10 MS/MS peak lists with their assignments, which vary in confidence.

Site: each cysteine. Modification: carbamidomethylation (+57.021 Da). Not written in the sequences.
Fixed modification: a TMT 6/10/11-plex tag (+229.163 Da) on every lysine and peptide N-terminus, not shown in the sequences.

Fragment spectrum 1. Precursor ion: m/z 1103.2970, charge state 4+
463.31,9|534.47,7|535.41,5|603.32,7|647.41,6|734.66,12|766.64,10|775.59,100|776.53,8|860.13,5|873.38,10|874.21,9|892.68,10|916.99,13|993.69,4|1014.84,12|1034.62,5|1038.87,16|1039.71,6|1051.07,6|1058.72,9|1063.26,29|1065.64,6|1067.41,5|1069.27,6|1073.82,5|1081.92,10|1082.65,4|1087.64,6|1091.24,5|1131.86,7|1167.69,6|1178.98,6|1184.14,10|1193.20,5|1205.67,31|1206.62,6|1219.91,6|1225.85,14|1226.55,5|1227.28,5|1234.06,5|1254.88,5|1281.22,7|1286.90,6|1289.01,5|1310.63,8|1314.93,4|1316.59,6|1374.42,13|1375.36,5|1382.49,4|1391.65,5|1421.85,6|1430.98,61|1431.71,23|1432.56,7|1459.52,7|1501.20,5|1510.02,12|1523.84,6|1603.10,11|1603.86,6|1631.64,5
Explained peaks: 463.31 [y2], 534.47 [y3], 647.41 [y4], 734.66 [y5], 1205.67 [y11], 603.32 [y11++], 1391.65 [y12], 1167.69 [y22++], 1382.49 [y26++], 1184.14 [y32+++], 1034.62 [b7], 873.38 [b12++], 916.99 [b13++], 1038.87 [b15++], 1374.42 [b22++], 1459.52 [b24++], 1510.02 [b25++], 1603.10 [b26++], 766.64 [b10-H2O++ or y14-H2O++], 775.59 [b10++ or y14++], 1430.98 [b23++ or y27++], 1206.62 [y11 isotope]
Best match: NSNWESSASKPVSGWGEGGQNEIGTWGN(+0.98)GGNASLASK picked at isotope +1 - 65% or NSNWESSASKPVSGWGEGGQNEIGTWGNGGN(+0.98)ASLASK picked at isotope +1 - 15% or NSNWESSASKPVSGWGEGGQN(+0.98)EIGTWGNGGNASLASK picked at isotope +1 - 5%
Organism: Homo sapiens

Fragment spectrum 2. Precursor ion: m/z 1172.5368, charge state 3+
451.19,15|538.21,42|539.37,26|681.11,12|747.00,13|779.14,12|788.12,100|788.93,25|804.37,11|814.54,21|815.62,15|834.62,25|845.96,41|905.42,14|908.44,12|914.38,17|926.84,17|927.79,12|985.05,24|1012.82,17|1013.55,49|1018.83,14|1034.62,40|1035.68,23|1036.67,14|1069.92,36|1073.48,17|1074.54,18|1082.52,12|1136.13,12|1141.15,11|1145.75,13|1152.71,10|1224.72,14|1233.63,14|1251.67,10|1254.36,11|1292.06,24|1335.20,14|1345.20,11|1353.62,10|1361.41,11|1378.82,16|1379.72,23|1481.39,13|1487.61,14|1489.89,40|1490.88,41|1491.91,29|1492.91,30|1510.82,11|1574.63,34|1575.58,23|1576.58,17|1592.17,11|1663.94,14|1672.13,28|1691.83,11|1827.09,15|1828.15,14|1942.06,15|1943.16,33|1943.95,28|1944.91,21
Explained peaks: 451.19 [y3], 538.21 [y4], 814.54 [y6], 1073.48 [y9], 1233.63 [y10], 1574.63 [y13], 788.12 [y13++], 926.84 [y15++], 1012.82 [y17++], 1069.92 [y18++], 834.62 [b6], 1034.62 [b8], 1378.82 [b11], 1663.94 [b14], 1827.09 [b15], 914.38 [b15++], 1942.06 [b16], 1489.89 [b25++], 1145.75 [b9-NH3], 1035.68 [b8 isotope], 1575.58 [y13 isotope], 1828.15 [b15 isotope]
Best match: ALLGSYTVQSELGDYDPDECGSDYISEFR - 90%
Mass error: -1.1 ppm | Organism: Homo sapiens | Termini: one end was not made by the enzyme | Residues whose order the peaks leave open: A1-Y6, T7-V8, Q9-E11, G13-D14, P17-E19, G21-D23, Y24-I25, E27-R29

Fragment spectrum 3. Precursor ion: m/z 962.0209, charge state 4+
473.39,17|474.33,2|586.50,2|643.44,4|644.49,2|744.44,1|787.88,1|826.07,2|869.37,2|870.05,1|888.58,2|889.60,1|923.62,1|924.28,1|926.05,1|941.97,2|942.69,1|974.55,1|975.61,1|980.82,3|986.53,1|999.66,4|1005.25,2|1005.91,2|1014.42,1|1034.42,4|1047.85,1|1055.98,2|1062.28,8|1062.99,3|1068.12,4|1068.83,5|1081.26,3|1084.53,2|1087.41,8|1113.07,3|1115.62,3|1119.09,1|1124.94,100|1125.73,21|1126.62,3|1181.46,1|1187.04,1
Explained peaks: 473.39 [y2], 643.44 [y4], 1124.94 [b28+++], 474.33 [y2 isotope], 644.49 [y4 isotope]
Best match: ASMENQPHSKPLPSDIAVIMYTSGSTGLPK picked at isotope +1 - 90%
Organism: Homo sapiens | Residues whose order the peaks leave open: A1-T26, G27-L28, P29-K30

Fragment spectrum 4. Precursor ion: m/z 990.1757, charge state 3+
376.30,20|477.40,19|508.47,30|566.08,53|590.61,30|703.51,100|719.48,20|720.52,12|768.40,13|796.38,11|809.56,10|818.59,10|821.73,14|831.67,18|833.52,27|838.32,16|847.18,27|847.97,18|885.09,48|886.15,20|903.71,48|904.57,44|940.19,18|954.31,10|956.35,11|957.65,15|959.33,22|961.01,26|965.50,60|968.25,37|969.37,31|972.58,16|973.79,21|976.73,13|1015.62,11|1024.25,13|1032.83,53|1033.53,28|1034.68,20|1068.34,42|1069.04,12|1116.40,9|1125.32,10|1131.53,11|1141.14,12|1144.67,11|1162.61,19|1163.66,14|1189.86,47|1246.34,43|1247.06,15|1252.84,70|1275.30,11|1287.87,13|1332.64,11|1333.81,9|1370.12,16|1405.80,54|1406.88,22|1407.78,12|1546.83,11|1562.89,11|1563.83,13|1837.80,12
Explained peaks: 376.30 [y1], 477.40 [y2], 590.61 [y3], 719.48 [y4], 833.52 [y5], 904.57 [y6], 1033.53 [y7], 1162.61 [y8], 1332.64 [y10], 1562.89 [y12], 1837.80 [y14], 1015.62 [b5], 508.47 [b5++], 566.08 [b6++], 1405.80 [b8], 703.51 [b8++], 818.59 [b10++], 847.18 [b11++], 903.71 [b12++], 968.25 [b13++], 1032.83 [b14++], 1068.34 [b15++], 1125.32 [b16++], 1189.86 [b17++], 1246.34 [b18++], 1144.67 [y8-H2O], 1287.87 [b19-H2O++], 720.52 [y4 isotope], 1163.66 [y8 isotope], 1333.81 [y10 isotope], 1406.88 [b8 isotope], 1563.83 [y12 isotope]
Best match: AIEKDDCDETGIEEANELTK picked at isotope +1 - 99%
Organism: Homo sapiens | Residues whose order the peaks leave open: A1-D5, C7-D8, E9-T10

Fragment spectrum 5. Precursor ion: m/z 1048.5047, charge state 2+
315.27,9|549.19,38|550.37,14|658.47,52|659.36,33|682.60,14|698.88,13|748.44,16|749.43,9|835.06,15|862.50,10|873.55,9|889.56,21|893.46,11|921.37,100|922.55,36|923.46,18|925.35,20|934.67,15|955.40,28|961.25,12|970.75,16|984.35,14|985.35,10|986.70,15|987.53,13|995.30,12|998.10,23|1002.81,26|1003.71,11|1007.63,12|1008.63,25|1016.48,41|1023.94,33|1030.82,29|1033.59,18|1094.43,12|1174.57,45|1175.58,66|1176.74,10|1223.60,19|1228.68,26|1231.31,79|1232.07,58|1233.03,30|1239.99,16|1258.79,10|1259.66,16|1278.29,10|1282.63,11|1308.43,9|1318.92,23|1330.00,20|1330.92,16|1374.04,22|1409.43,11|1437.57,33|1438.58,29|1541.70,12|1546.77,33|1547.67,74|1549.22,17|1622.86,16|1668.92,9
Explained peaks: 549.19 [y5], 921.37 [y9], 1437.57 [y14], 658.47 [b4], 873.55 [b6], 1174.57 [b9], 1546.77 [b13], 984.35 [b7-H2O], 315.27 [a1], 550.37 [y5 isotope], 922.55 [y9 isotope], 985.35 [b7-H2O isotope], 1438.58 [y14 isotope]
Best match: LSLDSQEGDSGLDSGTER picked at isotope +1 - 80%

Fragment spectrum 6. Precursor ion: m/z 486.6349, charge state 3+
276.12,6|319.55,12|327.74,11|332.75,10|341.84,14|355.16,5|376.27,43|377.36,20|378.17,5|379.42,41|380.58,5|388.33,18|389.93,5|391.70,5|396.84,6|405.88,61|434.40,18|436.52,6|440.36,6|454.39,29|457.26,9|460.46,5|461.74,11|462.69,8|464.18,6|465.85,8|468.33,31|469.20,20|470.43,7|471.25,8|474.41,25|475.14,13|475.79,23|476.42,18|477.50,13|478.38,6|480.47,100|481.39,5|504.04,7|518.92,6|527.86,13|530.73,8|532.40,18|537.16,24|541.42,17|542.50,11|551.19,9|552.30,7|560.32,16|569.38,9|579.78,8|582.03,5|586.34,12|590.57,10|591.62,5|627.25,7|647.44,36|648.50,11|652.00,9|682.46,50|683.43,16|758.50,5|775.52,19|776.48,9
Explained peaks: 376.27 [y1], 590.57 [y3], 647.44 [y4], 775.52 [y5], 388.33 [y5++], 468.33 [b2], 569.38 [b3], 682.46 [b4], 341.84 [b4++], 405.88 [b5++], 434.40 [b6++], 758.50 [y5-NH3], 379.42 [y5-H2O++], 332.75 [b4-H2O++], 440.36 [a2], 541.42 [b8++ or a3], 480.47 [precursor-H2O+++], 591.62 [y3 isotope], 648.50 [y4 isotope], 683.43 [b4 isotope], 776.48 [y5 isotope]
Best match: THTIQGTIK picked at isotope +1 - 98%
Organism: Homo sapiens | Residues whose order the peaks leave open: T1-H2, T7-I8

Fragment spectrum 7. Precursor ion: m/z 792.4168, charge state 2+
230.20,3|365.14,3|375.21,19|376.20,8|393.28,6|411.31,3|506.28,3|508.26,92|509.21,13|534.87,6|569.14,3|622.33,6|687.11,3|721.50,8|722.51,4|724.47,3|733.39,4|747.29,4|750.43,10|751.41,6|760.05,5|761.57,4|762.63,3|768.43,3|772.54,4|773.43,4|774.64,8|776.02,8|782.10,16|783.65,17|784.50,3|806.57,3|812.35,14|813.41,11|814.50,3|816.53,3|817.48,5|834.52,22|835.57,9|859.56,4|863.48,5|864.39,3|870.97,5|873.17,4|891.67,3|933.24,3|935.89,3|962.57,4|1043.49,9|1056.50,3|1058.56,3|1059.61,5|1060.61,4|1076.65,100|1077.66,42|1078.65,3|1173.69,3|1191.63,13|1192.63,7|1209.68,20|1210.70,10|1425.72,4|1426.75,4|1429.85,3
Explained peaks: 375.21 [y3], 750.43 [y6], 863.48 [y7], 962.57 [y8], 1076.65 [y9], 1191.63 [y10], 393.28 [b1], 508.26 [b2], 622.33 [b3], 721.50 [b4], 834.52 [b5], 1209.68 [b8], 733.39 [y6-NH3], 1058.56 [y9-H2O], 1059.61 [y9-NH3], 1173.69 [y10-H2O], 816.53 [b5-H2O], 817.48 [b5-NH3], 806.57 [a5], 783.65 [precursor-H2O++], 509.21 [b2 isotope], 722.51 [b4 isotope], 751.41 [y6 isotope], 835.57 [b5 isotope], 864.39 [y7 isotope], 1060.61 [y9-NH3 isotope], 1077.66 [y9 isotope], 1210.70 [b8 isotope]
Best match: YN(+0.98)NVLPYDISR - 99%
Mass error: -0.2 ppm | Organism: Homo sapiens | Residues whose order the peaks leave open: P6-D8, I9-R11

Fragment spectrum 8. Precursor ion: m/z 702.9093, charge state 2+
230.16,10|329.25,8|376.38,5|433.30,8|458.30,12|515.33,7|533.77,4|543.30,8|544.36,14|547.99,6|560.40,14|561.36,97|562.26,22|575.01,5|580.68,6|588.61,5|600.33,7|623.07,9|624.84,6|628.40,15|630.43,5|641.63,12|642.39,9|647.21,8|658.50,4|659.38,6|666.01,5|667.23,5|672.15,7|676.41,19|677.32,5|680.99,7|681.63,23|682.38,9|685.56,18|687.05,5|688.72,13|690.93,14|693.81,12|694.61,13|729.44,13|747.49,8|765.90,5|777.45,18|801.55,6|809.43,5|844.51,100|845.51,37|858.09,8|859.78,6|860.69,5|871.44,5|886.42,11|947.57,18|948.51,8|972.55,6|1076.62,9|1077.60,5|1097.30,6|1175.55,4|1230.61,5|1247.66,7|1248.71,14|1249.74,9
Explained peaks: 376.38 [y1], 433.30 [y2], 561.36 [y3], 676.41 [y4], 777.45 [y5], 947.57 [y7], 1076.62 [y8], 329.25 [b1], 458.30 [b2], 515.33 [b3], 628.40 [b4], 729.44 [b5], 844.51 [b6], 972.55 [b7], 543.30 [y3-H2O], 544.36 [y3-NH3], 659.38 [y4-NH3], 693.81 [precursor-H2O++], 562.26 [y3 isotope], 677.32 [y4 isotope], 845.51 [b6 isotope], 948.51 [y7 isotope], 1077.60 [y8 isotope]
Best match: VEGITN(+0.98)QGK - 99%
Mass error: +1.0 ppm | Organism: Homo sapiens | Residues whose order the peaks leave open: none

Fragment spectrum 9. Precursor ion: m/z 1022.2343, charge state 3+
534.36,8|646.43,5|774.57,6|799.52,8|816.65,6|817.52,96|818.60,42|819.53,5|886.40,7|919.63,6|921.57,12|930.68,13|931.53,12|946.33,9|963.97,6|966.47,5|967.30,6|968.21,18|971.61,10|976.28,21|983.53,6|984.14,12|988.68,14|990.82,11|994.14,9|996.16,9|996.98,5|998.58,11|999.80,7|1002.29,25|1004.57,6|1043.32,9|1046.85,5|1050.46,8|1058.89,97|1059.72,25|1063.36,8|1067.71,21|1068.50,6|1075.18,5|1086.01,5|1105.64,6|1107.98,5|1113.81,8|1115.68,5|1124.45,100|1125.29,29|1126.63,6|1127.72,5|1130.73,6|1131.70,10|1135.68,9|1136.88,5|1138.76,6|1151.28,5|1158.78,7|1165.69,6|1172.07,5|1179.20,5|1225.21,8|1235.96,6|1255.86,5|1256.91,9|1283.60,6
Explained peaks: 534.36 [y3], 817.52 [y6], 930.68 [y7], 1130.73 [y9], 646.43 [b4], 774.57 [b5], 921.57 [b6], 1165.69 [b8], 1067.71 [b16++], 1124.45 [b17++], 799.52 [y6-H2O], 1002.29 [b15-H2O++], 1058.89 [b16-H2O++], 1256.91 [b20-H2O++], 818.60 [y6 isotope]
Best match: GFLVQFPFYFLSEESLLPSVGTK picked at isotope +1 - 90%
Organism: Homo sapiens | Residues whose order the peaks leave open: G1-V4, P7-F8, Y9-E14, S15-L16, P18-V20, G21-K23

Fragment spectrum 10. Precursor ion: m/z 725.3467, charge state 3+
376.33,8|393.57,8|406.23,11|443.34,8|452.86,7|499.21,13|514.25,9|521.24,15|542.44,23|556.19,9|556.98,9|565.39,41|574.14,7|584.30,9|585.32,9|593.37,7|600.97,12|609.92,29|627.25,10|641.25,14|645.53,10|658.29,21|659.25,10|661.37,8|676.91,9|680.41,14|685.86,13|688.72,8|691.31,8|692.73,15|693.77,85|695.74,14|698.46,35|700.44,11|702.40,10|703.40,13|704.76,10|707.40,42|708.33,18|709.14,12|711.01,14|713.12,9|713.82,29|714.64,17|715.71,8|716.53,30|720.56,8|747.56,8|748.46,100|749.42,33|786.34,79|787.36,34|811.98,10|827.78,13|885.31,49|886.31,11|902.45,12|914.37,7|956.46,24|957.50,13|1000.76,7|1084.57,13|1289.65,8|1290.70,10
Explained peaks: 406.23 [y3], 521.24 [y4], 658.29 [y5], 786.34 [y7], 443.34 [y8++], 956.46 [y9], 514.25 [y10++], 1084.57 [y11], 593.37 [y12++], 713.82 [y15++], 748.46 [b5], 902.45 [b7], 609.92 [b11++], 1289.65 [b12], 645.53 [b12++], 827.78 [b16++], 1000.76 [b19++], 641.25 [y5-NH3], 565.39 [b10-H2O++], 600.97 [b11-H2O++], 685.86 [b13-H2O++], 885.31 [y8 or b17++], 659.25 [y5 isotope], 749.42 [b5 isotope], 787.36 [y7 isotope], 957.50 [y9 isotope]
Best match: GPNSYPGSTGAAVGAHDACR - 99%
Mass error: +0.4 ppm | Organism: Homo sapiens | Termini: one end was not made by the enzyme | Residues whose order the peaks leave open: G1-Y5, P6-G7, G14-A15, A18-C19

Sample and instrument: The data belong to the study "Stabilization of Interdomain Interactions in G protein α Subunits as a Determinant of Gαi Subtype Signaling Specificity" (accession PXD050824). The sample comes from Homo sapiens. The peptides result from digestion with trypsin. The instrument in this experiment was Orbitrap Fusion; ions were fragmented by CID. The fragment scans are low resolution (about ±0.5 m/z).